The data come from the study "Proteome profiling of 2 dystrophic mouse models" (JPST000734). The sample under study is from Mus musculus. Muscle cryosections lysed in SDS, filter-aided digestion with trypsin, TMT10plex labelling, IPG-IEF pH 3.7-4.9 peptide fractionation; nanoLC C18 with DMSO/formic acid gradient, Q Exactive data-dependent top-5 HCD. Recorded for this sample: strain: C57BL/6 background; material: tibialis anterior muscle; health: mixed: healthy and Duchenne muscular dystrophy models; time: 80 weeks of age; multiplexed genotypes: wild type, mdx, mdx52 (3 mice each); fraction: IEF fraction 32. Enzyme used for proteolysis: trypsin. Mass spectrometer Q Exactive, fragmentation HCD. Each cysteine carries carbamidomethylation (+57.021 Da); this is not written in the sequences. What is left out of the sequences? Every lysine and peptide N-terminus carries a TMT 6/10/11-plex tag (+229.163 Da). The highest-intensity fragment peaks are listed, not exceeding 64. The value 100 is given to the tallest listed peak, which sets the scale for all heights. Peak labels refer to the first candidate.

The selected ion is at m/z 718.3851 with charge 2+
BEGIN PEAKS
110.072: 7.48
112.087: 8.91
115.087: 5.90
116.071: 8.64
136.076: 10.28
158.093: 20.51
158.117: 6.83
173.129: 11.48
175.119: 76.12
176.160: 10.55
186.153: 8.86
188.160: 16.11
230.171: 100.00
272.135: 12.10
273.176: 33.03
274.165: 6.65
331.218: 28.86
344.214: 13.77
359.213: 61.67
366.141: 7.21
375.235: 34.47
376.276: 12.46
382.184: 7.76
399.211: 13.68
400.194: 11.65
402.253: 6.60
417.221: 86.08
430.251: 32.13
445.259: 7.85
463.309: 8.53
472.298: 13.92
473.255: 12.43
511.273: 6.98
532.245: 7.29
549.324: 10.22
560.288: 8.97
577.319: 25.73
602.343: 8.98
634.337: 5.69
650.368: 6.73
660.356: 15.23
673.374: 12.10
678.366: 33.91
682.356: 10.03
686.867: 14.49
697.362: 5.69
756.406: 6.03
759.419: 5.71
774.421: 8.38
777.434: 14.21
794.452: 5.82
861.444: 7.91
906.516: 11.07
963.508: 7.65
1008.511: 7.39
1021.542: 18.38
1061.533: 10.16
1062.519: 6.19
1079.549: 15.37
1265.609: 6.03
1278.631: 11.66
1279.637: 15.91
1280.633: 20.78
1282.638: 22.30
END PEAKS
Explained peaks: cleaved tag (230.171), y1 (175.119), y3 (375.235), y1-NH3 (158.093), b1 (344.214), b2 (473.255), b4 (673.374), b8 (1061.533), b3 (560.288), immonium R-NH3 (112.087), b5 (774.421), a2 (445.259), y9 (963.508), b5-H2O (756.406)
First choice: NESLTATDSLR, probability 0.99
PTMs: only the fixed ones
Molecular formula: C56[13C]4H103N16[15N]O23
Error: +2.7 ppm
Explained intensity: 30%
Cleavages seen: 7 of 10
Neutral mass: 1434.756 Da
Residues the ladder does not order: A6-D8, S9-L10